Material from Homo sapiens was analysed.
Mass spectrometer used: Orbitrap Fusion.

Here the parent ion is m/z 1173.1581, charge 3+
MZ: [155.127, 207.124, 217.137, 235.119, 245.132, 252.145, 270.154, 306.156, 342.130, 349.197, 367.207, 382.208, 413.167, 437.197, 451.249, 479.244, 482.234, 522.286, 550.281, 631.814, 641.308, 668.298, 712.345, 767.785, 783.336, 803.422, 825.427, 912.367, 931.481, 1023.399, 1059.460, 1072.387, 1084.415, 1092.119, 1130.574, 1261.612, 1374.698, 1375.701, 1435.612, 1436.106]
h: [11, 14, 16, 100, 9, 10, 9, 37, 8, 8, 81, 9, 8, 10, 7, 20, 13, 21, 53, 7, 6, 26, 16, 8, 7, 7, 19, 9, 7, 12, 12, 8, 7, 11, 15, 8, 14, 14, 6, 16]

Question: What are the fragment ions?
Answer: 155.13 [y1] | 270.15 [y2] | 367.21 [y3] | 482.23 [y4] | 668.30 [y6] | 912.37 [y8] | 1084.42 [y10] | 1072.39 [y19^2] | 245.13 [b2] | 479.24 [b4] | 550.28 [b5] | 803.42 [b8] | 931.48 [b9] | 1261.61 [b12] | 1374.70 [b13] | 252.15 [y2-18] | 349.20 [y3-18] | 767.79 [y14-98^2] | 1023.40 [y19-98^2] | 1435.61 [y27-98^2] | 217.14 [a2] | 451.25 [a4] | 522.29 [a5] | 207.12 [internal-PH-28] | 235.12 [internal-PH] | 306.16 [internal-PHA] | 342.13 [internal-PED] | 382.21 [internal-PGVQ] | 413.17 [internal-PEDA] | 641.31 [internal-PGVQMQ] | 1375.70 [b13+i] | 1436.11 [y27-98^2+i]

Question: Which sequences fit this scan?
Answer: {"MLPHAPGVQMQAIPEDAVHEDS[+79.9663]GDEDGEDPDK[+8.0142]": 0.99}

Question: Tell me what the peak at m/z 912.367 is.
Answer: m/z 912.367 is labelled y8, which refers to the last 8 residues (EDGEDPDK), charge 1+.

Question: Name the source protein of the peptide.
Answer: Histone deacetylase 2 (HDAC2, Q92769), residues 373 to 404.